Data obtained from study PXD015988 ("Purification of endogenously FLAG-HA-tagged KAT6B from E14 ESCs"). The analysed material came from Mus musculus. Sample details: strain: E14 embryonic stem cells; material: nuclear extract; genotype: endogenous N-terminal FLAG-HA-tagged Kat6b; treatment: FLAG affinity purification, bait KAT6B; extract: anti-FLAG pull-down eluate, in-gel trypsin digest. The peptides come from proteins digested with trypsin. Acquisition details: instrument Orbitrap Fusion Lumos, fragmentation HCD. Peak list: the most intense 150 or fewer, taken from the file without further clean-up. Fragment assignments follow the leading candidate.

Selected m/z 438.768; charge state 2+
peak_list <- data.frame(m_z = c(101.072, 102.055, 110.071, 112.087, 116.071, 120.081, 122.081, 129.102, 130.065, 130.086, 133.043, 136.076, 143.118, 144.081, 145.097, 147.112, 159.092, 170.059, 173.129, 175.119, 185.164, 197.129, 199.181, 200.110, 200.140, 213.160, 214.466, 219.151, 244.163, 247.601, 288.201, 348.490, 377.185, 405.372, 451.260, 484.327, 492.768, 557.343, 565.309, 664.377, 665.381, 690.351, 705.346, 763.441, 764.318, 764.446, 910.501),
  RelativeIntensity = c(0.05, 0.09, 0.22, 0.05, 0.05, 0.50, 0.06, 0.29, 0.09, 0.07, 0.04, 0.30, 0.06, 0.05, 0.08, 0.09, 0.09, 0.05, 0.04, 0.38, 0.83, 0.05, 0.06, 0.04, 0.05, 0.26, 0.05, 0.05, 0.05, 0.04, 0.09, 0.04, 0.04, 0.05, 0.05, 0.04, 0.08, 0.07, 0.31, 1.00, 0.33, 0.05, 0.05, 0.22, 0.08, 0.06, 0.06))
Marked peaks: imm R-NH3 112.087, imm Y 136.076, y1 175.119, a2 185.164, b2 213.160, y2 288.201, internal VNY 377.185, y4 565.309, y5 664.377, y5 M+1 665.381, y6 763.441, y6 M+1 764.446
Peptide: LVVNYLR (prob. 99%)
Elemental formula: C41H69N11O10; Monoisotopic mass: 875.5229 Da; Intensity explained: 57%; From protein: Protein cordon-bleu (Cobl, Q5NBX1); Residues: 157-163; Organism: Mus musculus